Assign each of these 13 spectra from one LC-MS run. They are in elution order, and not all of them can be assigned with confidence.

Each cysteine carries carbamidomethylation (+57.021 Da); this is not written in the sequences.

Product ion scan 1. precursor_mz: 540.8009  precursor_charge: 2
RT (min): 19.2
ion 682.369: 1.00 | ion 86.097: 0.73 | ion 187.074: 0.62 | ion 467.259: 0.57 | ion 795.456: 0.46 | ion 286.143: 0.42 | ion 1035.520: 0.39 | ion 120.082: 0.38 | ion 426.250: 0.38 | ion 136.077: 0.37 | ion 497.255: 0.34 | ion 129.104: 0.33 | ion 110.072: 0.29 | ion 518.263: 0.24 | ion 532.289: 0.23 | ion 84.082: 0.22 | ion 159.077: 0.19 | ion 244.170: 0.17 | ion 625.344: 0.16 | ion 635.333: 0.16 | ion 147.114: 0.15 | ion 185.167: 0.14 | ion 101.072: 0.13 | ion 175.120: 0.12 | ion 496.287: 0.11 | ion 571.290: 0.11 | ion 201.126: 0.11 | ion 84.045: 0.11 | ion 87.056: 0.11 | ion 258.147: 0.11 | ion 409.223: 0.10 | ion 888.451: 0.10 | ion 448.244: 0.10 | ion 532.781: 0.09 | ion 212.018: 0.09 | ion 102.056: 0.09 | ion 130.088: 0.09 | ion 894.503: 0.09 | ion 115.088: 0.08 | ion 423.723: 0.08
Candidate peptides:
1. GEVLGAQPGPR	99%
PTMs: none
Chemical formula: C46H77N15O15
Mass error: +13.8 ppm
Protein: Collagen alpha-2(IV) chain (COL4A2, P08572)
Protein positions: 774-784
Species: Homo sapiens
Cleavage: one end was not made by the enzyme
Order not shown by the fragments: G1-E2, A6-Q7, P8-P10
Labelled peaks: y1 at 175.12, y4 at 426.25, y6 at 625.34, y7 at 682.37, y8 at 795.46, b2 at 187.07, b3 at 286.14, y4-NH3 at 409.22, b10-H2O at 888.45, a2 at 159.08, a3 at 258.15, precursor-NH3 2+ at 532.29, Imm-E-H2O at 84.05, Imm-L/I at 86.10, Imm-Q at 101.07, Imm-E at 102.06

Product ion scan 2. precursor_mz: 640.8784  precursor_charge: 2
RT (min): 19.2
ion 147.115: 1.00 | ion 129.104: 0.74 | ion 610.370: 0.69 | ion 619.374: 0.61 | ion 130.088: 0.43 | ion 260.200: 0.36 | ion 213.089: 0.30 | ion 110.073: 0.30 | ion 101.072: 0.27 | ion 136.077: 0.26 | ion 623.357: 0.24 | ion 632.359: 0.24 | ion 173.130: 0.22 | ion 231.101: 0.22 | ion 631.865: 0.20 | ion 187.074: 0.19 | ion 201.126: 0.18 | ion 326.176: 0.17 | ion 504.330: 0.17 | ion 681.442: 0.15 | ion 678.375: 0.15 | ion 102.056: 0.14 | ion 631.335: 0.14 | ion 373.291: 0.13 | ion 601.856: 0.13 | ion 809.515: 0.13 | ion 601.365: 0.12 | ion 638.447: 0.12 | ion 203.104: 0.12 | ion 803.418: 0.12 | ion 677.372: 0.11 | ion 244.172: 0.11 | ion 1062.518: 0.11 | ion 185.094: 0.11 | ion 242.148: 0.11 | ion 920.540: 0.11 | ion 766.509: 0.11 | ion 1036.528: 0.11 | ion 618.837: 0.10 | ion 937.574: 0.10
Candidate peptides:
1. ETLQQHK(carb)LLK	85%
2. something else	15%
PTMs: carbamylation on K7
Chemical formula: C56H97N17O17
Mass error: +13.6 ppm
Order not shown by the fragments: E1-T2, H6-K7
Labelled peaks: y1 at 147.12, y2 at 260.20, y3 at 373.29, y5 at 681.44, y6 at 809.52, y7 at 937.57, b2 at 231.10, y1-H2O at 129.10, y1-NH3 at 130.09, y7-NH3 at 920.54, b2-H2O at 213.09, b3-H2O at 326.18, a1 at 102.06, a2 at 203.10, precursor-H2O 2+ at 631.87, precursor-NH3 2+ at 632.36, Imm-Q at 101.07, Imm-H at 110.07

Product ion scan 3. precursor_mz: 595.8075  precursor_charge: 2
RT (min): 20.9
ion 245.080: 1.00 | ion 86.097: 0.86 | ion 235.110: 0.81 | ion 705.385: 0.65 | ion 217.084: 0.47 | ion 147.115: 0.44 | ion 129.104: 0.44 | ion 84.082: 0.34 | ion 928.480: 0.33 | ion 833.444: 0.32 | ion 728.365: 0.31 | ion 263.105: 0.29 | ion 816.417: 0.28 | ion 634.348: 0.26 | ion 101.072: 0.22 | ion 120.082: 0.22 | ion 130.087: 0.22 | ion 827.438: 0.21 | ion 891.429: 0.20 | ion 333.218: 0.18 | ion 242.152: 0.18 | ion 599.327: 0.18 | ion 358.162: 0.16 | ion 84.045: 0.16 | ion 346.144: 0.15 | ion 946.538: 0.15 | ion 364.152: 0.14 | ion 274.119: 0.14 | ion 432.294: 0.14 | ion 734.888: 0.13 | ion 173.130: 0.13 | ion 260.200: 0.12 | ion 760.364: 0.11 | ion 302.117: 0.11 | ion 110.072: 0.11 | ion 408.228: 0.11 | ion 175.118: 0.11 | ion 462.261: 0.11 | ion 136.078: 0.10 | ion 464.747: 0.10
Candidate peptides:
1. DELQASDVSVK	99%
PTMs: none
Chemical formula: C49H83N13O21
Mass error: +14.9 ppm
Protein: Nucleoprotein TPR (TPR, P12270)
Protein positions: 167-177
Species: Homo sapiens
Cleavage: one end was not made by the enzyme
Order not shown by the fragments: D1-E2, S6-V8, S9-V10
Labelled peaks: y1 at 147.12, y3 at 333.22, y6 at 634.35, y7 at 705.39, y8 at 833.44, y9 at 946.54, b2 at 245.08, b3 at 358.16, y1-H2O at 129.10, y1-NH3 at 130.09, y8-NH3 at 816.42, a2 at 217.08, LQ internal at 242.15, Imm-E-H2O at 84.05, Imm-K-NH3 at 84.08, Imm-L/I at 86.10, Imm-Q at 101.07

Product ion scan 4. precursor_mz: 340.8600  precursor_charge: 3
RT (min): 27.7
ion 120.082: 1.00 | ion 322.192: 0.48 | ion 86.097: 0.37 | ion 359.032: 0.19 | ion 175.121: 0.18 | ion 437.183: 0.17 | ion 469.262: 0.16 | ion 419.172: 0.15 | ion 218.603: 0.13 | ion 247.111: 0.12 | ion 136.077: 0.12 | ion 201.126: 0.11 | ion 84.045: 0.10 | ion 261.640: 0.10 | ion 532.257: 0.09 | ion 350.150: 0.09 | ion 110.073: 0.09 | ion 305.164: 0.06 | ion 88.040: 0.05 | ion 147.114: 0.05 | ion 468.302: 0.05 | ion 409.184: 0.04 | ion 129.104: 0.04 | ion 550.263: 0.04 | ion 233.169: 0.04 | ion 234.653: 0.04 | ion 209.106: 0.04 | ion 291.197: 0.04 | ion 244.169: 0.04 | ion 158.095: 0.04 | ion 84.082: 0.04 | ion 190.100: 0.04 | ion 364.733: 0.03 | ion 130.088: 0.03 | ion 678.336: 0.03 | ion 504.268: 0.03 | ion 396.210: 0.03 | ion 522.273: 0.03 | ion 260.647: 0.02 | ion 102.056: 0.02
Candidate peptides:
1. EYFLHAIK	65%
2. something else	35%
Labelled peaks: y1 at 147.11, y4 at 468.30, y4 2+ at 234.65, y5 2+ at 291.20, y6 2+ at 364.73, y1-H2O at 129.10, y1-NH3 at 130.09, a1 at 102.06, HA internal at 209.11, LHA internal at 322.19, FLHA internal at 469.26, Imm-E-H2O at 84.05, Imm-K-NH3 at 84.08, Imm-L/I at 86.10, Imm-H at 110.07, Imm-F at 120.08, Imm-Y at 136.08

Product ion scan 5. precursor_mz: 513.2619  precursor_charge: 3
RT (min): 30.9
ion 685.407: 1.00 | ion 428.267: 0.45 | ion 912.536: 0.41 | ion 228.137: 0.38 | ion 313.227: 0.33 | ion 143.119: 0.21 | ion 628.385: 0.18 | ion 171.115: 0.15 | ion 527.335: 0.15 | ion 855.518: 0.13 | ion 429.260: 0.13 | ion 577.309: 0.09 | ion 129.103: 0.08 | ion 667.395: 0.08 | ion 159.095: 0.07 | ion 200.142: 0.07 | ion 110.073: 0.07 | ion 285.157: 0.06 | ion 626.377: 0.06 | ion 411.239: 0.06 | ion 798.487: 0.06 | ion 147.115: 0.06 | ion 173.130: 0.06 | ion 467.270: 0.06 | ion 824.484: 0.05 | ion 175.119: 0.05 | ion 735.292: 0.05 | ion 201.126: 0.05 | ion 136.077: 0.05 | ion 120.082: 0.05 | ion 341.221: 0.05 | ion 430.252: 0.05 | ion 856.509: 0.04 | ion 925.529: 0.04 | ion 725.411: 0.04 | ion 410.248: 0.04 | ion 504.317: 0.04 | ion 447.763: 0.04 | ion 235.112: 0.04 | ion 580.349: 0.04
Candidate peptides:
1. VDDHMHLIPTMTK	40%
2. something else	60%
Labelled peaks: y1 at 147.12, y5 at 577.31, b6 at 735.29, y1-H2O at 129.10, Imm-H at 110.07

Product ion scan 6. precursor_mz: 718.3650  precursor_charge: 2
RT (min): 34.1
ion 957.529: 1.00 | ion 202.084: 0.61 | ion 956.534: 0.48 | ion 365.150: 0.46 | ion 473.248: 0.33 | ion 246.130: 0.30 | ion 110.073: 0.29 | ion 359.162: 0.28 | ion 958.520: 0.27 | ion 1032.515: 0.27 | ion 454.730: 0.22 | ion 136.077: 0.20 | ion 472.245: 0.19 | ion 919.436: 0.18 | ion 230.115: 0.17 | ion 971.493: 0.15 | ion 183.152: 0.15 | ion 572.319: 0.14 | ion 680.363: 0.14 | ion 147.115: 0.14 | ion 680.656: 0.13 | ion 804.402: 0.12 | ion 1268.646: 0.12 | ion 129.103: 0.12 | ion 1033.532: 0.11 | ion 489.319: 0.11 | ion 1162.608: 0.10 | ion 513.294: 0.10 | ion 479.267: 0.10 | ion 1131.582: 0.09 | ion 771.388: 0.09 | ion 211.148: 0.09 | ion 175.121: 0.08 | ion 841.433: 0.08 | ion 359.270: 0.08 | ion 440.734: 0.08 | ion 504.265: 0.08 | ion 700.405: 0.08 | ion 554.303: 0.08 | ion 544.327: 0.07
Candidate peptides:
1. CIGNNSAAAVSMLK	50%
2. something else	50%
Labelled peaks: y1 at 147.12, y12 at 1162.61, y1-H2O at 129.10, a2 at 246.13

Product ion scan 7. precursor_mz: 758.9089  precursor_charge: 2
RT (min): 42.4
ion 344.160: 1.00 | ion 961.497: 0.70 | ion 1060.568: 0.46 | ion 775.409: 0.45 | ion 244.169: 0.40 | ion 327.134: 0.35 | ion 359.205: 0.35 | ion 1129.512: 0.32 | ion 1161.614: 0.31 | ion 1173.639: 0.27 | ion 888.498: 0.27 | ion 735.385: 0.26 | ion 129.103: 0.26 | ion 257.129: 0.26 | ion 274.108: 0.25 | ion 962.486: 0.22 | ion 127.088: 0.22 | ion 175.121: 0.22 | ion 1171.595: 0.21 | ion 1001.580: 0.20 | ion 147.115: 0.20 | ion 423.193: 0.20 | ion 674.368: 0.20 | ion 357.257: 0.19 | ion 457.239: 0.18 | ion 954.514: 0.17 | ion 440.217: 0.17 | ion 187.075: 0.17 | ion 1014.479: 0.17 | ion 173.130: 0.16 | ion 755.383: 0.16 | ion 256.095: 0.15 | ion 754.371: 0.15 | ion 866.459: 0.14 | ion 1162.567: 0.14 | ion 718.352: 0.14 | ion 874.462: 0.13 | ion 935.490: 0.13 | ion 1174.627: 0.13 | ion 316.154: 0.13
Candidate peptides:
1. AGQVCLITGAGSGLGR	90%
PTMs: only the fixed ones
Chemical formula: C62H109N21O21S
Mass error: +13.5 ppm
Protein: Retinol dehydrogenase 10 (RDH10, Q8IZV5)
Protein positions: 35-50
Species: Homo sapiens
Cleavage: one end was not made by the enzyme
Order not shown by the fragments: A1-Q3, G9-G15
Labelled peaks: y1 at 175.12, y8 at 674.37, y9 at 775.41, y10 at 888.50, y11 at 1001.58, y12 at 1161.61, b3 at 257.13

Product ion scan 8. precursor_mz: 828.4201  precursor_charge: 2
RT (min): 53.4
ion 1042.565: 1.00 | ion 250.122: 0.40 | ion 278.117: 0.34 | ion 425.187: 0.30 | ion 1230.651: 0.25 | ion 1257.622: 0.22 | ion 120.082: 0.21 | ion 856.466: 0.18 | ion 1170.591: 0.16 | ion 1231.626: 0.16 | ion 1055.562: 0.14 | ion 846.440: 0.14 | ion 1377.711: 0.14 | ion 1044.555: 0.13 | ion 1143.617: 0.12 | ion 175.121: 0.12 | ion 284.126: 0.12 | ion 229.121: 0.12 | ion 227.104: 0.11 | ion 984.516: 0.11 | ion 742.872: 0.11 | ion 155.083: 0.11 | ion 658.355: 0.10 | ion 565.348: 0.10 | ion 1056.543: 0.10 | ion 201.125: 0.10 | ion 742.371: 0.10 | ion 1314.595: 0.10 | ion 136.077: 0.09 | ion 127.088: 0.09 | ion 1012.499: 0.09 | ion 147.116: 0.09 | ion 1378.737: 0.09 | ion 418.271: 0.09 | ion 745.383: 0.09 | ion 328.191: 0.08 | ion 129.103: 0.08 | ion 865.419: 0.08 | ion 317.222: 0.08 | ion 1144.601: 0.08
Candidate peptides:
1. EVLSNTFQFTNEAR	65%
2. something else	35%
Labelled peaks: y1 at 175.12, y7 at 865.42, y8 at 1012.50, y11 at 1314.60, b2 at 229.12, a2 at 201.13, Imm-F at 120.08

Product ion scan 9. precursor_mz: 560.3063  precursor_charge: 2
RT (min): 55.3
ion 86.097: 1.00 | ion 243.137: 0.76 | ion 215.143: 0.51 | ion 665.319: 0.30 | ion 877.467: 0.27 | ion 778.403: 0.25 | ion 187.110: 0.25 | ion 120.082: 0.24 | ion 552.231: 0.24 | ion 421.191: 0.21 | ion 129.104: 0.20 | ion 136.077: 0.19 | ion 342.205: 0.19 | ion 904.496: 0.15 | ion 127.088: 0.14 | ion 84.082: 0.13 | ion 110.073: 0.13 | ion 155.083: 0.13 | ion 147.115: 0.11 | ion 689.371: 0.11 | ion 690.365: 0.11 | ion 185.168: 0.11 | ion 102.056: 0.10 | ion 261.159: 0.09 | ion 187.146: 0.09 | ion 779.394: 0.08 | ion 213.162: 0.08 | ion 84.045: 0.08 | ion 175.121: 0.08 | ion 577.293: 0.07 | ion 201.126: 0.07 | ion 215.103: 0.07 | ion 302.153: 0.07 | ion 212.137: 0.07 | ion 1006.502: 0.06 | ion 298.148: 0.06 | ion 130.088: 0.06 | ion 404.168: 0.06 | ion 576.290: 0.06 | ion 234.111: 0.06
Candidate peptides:
1. LEVLLMCNK	99%
PTMs: only the fixed ones
Chemical formula: C48H86N12O14S2
Mass error: +13.6 ppm
Protein: Large ribosomal subunit protein eL32 (RPL32, P62910)
Protein positions: 85-93
Species: Homo sapiens
Cleavage: one end was not made by the enzyme
Order not shown by the fragments: none
Labelled peaks: y1 at 147.12, y2 at 261.16, y3 at 421.19, y4 at 552.23, y5 at 665.32, y6 at 778.40, y7 at 877.47, y8 at 1006.50, b2 at 243.14, b3 at 342.21, y1-H2O at 129.10, y1-NH3 at 130.09, y3-NH3 at 404.17, a2 at 215.14, VL-CO internal at 185.17, VL internal at 213.16, Imm-E-H2O at 84.05, Imm-K-NH3 at 84.08, Imm-L/I at 86.10, Imm-E at 102.06

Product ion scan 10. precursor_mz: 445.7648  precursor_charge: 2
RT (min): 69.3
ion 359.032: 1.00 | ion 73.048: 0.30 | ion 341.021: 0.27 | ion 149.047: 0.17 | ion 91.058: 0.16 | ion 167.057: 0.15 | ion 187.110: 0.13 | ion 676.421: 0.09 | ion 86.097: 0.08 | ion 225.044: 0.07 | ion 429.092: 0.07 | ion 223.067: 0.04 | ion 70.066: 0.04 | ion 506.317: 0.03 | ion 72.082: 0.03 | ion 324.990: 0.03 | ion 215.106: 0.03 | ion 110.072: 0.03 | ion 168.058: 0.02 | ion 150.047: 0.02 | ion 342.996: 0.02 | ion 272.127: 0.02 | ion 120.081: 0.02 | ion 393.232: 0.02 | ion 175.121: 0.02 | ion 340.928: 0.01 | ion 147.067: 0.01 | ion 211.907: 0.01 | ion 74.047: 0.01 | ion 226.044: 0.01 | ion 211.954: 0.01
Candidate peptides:
1. DVGLLFAR	70%
2. something else	30%
Labelled peaks: y1 at 175.12, y3 at 393.23, y4 at 506.32, y6 at 676.42, b2 at 215.11, b3 at 272.13, a2 at 187.11, Imm-V at 72.08, Imm-L/I at 86.10, Imm-F at 120.08

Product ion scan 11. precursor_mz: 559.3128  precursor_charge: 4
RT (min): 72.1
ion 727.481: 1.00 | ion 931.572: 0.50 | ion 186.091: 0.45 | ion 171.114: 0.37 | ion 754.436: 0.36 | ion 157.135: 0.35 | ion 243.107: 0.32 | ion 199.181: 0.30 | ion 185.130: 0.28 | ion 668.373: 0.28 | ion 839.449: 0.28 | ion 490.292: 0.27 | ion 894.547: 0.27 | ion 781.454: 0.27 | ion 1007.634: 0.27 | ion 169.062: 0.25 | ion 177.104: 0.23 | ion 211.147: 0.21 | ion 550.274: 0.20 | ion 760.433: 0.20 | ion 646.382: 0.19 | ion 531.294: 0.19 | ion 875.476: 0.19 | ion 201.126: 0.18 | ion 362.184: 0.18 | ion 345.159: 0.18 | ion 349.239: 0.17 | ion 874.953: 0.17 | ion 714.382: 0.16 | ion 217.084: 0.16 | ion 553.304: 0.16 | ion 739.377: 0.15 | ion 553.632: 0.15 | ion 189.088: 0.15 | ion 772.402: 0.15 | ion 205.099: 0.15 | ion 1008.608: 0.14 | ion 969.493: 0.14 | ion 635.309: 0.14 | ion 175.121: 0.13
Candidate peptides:
1. LALSTASGLAHLHMEIVGTQGK	25%
2. something else	75%
Labelled peaks: y10 2+ at 550.27, y16 2+ at 839.45, y17 2+ at 874.95, b2 at 185.13, a2 at 157.14

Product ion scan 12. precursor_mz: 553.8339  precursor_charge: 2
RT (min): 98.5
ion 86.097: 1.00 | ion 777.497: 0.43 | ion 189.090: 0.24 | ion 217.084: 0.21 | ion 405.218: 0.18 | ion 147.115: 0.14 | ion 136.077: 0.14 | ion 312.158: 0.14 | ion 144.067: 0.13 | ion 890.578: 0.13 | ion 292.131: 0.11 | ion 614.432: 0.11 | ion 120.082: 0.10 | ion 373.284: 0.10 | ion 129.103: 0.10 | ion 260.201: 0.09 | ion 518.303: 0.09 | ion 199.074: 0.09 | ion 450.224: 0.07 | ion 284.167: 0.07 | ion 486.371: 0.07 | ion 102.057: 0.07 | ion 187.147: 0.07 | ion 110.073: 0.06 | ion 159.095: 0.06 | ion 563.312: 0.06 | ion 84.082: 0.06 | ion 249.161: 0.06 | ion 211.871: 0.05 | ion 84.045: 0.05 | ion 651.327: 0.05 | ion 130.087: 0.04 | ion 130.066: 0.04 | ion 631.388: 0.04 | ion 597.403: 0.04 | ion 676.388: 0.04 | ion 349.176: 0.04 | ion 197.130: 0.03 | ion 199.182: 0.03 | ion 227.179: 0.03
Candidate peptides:
1. DTIYQILLK	99%
PTMs: none
Chemical formula: C52H87N11O15
Mass error: +13.5 ppm
Protein: E3 ubiquitin/ISG15 ligase TRIM25 (TRIM25, Q14258)
Protein positions: 275-283
Species: Homo sapiens
Cleavage: one end was not made by the enzyme
Order not shown by the fragments: D1-T2
Labelled peaks: y1 at 147.12, y2 at 260.20, y3 at 373.28, y4 at 486.37, y5 at 614.43, y6 at 777.50, y7 at 890.58, b2 at 217.08, y1-H2O at 129.10, y1-NH3 at 130.09, y5-NH3 at 597.40, b2-H2O at 199.07, b3-H2O at 312.16, a2 at 189.09, IL-CO internal at 199.18, IL internal at 227.18, YQ internal at 292.13, IYQ internal at 405.22, IYQI internal at 518.30, Imm-Q-NH3 at 84.05, Imm-K-NH3 at 84.08, Imm-L/I at 86.10, Imm-Y at 136.08

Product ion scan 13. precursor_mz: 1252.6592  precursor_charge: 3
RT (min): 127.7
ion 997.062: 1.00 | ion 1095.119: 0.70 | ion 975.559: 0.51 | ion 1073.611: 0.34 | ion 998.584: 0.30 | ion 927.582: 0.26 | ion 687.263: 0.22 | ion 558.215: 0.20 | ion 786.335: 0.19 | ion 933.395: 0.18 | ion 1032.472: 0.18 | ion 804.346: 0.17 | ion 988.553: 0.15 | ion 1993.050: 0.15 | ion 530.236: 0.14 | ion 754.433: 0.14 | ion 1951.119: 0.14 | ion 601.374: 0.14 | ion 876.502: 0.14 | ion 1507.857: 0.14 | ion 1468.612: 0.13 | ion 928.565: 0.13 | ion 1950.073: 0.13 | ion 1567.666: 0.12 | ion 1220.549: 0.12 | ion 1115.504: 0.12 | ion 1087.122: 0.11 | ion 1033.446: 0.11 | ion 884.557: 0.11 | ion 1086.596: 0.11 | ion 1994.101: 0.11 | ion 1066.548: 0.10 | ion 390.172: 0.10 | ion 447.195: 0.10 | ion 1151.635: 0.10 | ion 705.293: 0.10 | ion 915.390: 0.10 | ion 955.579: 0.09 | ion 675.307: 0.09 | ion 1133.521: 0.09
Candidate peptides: unidentified

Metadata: Organism: Homo sapiens. Experimental condition: strain: HK-2; material: cells. The peptides result from digestion with trypsin. Which instrument and fragmentation? Q Exactive and HCD.